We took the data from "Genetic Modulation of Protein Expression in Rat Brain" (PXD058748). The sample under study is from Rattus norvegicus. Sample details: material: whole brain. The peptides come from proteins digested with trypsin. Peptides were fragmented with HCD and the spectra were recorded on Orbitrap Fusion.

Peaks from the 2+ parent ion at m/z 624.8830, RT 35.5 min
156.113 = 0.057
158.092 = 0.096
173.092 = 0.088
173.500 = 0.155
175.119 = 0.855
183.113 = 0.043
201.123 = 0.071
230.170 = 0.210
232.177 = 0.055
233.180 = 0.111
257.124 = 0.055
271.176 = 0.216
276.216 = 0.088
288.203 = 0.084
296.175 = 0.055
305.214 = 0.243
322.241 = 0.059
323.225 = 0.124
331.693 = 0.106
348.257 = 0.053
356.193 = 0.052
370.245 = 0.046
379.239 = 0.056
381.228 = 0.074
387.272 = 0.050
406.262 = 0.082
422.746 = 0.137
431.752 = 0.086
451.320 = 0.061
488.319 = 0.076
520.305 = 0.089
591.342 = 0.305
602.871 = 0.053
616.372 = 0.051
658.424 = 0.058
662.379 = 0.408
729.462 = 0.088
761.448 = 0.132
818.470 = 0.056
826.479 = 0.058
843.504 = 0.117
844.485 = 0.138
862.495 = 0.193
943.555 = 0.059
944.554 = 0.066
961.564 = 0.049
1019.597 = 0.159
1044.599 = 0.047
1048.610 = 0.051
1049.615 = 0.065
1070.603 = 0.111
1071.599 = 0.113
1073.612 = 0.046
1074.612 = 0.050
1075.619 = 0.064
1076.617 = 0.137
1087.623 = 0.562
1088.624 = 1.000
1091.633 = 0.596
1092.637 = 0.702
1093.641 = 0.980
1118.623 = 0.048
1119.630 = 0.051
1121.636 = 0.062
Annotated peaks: 175.119 y1, 288.203 y2, 488.319 y4, 658.424 y6, 729.462 y7, 843.504 y8, 406.262 b1, 520.305 b2, 591.342 b3, 761.448 b5, 961.564 b7, 158.092 y1-NH3, 271.176 y2-NH3, 826.479 y8-NH3, 943.555 b7-H2O, 616.372 prec-NH3^2, 356.193 int(NALG), 305.214 whole tag, 944.554 b7-H2O isotope
Interpretation: [TMTpro]-TNALGSILR (prob. 0.98)
Modified residues: a TMTpro tag on the N-terminus | Monoisotopic mass: 1247.7522 Da | Mass error: -0.6 ppm | Explained intensity: 27% | Backbone bonds with an ion: 6 of 8 | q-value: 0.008 | Observed mass: 1247.751 Da | Residues the ladder does not order: L4-G5, S6-I7